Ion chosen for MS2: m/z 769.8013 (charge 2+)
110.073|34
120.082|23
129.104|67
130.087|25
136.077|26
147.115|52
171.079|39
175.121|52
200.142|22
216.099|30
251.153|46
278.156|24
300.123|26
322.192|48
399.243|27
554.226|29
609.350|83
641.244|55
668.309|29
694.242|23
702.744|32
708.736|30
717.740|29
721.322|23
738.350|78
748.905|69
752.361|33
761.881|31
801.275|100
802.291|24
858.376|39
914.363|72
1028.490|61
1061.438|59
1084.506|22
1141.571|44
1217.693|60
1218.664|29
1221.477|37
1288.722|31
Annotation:
147.115  y1 +K
641.244  y5
801.275  y6 +C(+57.02)
914.363  y7 +L
1061.438  y8 +F
1221.477  y9 +C(+57.02)
129.104  y1-H2O
130.087  y1-NH3
171.079  b2-H2O
300.123  b3-H2O
120.082  immonium F
Ranked matches: {"STEC(+57.02)FLC(+57.02)SC(+57.02)C(+57.02)SK": "90%"}
Mods: carbamidomethylation on C4, carbamidomethylation on C7, carbamidomethylation on C9 and carbamidomethylation on C10
Monoisotopic mass: 1537.5670 Da
Error: +13.7 ppm
Intensity explained: 33%
Bond coverage: 6 of 11
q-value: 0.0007
Source protein: Testin (TES, Q9UGI8)
Location: 385-396
Organism: Homo sapiens
Neutral mass: 1537.588 Da
Cleavage: one end was not made by the enzyme
Order taken from the database: S1-E3, S8-S11

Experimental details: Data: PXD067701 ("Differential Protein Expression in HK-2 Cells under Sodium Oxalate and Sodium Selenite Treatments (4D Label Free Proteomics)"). In terms of species, the sample is from Homo sapiens. The sample: strain: HK-2; material: cells. Protein digestion was performed with trypsin. Peptides were fragmented with HCD and the spectra were recorded on Q Exactive.